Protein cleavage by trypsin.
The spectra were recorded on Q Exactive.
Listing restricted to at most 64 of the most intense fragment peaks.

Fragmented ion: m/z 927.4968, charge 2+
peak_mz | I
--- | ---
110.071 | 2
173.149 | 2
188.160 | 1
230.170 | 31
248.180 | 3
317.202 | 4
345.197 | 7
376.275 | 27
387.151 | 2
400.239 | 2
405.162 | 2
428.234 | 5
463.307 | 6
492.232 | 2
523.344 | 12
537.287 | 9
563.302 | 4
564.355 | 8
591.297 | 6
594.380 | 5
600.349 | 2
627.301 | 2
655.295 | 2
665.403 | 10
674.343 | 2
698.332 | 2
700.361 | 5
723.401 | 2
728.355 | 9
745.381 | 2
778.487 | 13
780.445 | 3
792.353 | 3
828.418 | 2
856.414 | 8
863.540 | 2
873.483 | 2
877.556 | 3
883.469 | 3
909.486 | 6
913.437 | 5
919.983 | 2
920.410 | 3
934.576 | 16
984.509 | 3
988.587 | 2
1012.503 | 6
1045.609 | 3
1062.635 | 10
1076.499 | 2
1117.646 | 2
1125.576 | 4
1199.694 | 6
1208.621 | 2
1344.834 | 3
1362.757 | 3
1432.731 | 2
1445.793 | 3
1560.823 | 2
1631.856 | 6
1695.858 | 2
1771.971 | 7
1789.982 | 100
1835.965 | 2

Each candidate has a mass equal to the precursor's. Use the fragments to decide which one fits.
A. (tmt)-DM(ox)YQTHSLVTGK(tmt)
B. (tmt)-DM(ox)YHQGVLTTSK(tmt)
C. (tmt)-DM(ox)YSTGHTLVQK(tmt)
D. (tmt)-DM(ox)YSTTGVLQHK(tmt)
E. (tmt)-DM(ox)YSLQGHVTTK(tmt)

Best fit: B
Match counts for b and y ions: 7 for A, 17 for B, 7 for C, 7 for D and 7 for E.

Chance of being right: 0.99
Peaks accounted for: 110.071 H immonium | 230.170 intact tag | 317.202 a1 | 345.197 b1 | 376.275 y1 | 428.234 b2-CH4SO | 463.307 y2 | 492.232 b2 | 564.355 y3 | 591.297 b3-CH4SO | 600.349 y9++ | 627.301 a3 | 655.295 b3 | 665.403 y4 | 728.355 b4-CH4SO | 778.487 y5 | 792.353 b4 | 856.414 b5-CH4SO | 877.556 y6 | 913.437 b6-CH4SO | 920.410 b5 | 934.576 y7 | 1012.503 b7-CH4SO | 1045.609 y8-NH3 | 1062.635 y8 | 1076.499 b7 | 1199.694 y9 | 1362.757 y10 | 1445.793 y11-CH4SO